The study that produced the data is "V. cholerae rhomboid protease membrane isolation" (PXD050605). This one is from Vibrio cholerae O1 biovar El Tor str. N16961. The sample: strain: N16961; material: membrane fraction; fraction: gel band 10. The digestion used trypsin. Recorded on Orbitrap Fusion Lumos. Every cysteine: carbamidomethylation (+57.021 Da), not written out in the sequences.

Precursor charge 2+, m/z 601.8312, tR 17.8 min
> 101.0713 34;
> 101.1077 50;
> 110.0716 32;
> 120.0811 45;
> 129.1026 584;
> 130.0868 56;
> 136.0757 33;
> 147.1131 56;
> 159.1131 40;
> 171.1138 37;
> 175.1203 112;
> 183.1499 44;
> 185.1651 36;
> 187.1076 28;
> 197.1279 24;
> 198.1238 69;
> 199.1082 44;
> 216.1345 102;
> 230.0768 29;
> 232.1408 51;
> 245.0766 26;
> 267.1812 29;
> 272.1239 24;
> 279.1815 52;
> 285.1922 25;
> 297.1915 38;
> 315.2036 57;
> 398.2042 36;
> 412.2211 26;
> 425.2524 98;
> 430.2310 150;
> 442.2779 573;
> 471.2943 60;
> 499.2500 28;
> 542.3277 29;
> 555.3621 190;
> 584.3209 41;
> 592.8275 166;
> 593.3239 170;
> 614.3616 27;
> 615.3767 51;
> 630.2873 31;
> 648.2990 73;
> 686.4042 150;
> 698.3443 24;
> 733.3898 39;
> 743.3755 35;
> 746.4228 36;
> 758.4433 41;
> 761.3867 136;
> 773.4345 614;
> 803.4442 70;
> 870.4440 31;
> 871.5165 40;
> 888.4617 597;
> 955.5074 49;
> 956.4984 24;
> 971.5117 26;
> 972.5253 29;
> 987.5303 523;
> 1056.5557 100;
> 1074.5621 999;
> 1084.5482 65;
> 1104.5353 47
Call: KSVDSMIPIGR - near certain, 99%
Modifications: none | Molecular formula: C51H91N15O16S | Calculated monoisotopic mass: 1201.6489 Da | Matched intensity: 75% | Backbone bonds with an ion: 9 of 10 | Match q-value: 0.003 | From protein: ATP synthase subunit alpha (atpA, Q9KNH3) | Location: 151-161 | Precursor neutral mass: 1201.648 Da | Cleavage: one end was not made by the enzyme
Fragment ions: 175.1203 is y1, 232.1408 is y2, 442.2779 is y4, 555.3621 is y5, 686.4042 is y6, 773.4345 is y7, 888.4617 is y8, 987.5303 is y9, 1074.5621 is y10, 216.1345 is b2, 315.2036 is b3, 430.2310 is b4, 648.2990 is b6, 761.3867 is b7, 425.2524 is y4-NH3, 870.4440 is y8-H2O, 1056.5557 is y10-H2O, 198.1238 is b2-H2O, 199.1082 is b2-NH3, 297.1915 is b3-H2O, 412.2211 is b4-H2O, 499.2500 is b5-H2O, 630.2873 is b6-H2O, 743.3755 is b7-H2O, 101.1077 is a1, 733.3898 is a7, 592.8275 is parent-H2O 2+, 593.3239 is parent-NH3 2+, 159.1131 is SV-CO internal, 171.1138 is IG internal, 187.1076 is SV internal